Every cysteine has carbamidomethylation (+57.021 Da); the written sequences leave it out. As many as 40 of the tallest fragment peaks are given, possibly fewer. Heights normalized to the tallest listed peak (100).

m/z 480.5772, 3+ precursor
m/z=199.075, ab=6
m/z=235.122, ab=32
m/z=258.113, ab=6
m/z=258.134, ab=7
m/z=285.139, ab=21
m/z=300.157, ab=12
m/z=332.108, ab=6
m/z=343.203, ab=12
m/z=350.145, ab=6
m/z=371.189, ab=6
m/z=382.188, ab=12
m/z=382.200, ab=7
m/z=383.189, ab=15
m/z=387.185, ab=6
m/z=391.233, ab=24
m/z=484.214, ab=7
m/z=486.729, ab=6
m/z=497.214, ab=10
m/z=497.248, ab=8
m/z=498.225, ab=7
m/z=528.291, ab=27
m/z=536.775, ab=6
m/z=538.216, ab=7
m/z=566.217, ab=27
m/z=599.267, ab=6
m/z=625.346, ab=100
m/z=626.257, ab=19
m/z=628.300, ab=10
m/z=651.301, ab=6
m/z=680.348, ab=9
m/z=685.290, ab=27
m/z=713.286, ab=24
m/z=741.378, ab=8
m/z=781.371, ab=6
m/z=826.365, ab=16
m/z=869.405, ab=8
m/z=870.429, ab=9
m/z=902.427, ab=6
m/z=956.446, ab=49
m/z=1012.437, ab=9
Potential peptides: no confident match
Observed mass: 1438.710 Da

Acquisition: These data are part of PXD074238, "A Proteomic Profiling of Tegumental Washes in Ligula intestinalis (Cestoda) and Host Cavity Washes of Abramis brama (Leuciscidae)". The study characterises the host–parasite interface between Ligula intestinalis plerocercoids and their fish host, the common bream. Proteomes of tegumental washes from the parasite surface and of body cavity washes from infected and uninfected bream were compared, with each sample run in duplicate. Experimental condition: extract: PBS wash with protease inhibitors. The proteins were cleaved with trypsin. Instrument used: timsTOF Pro.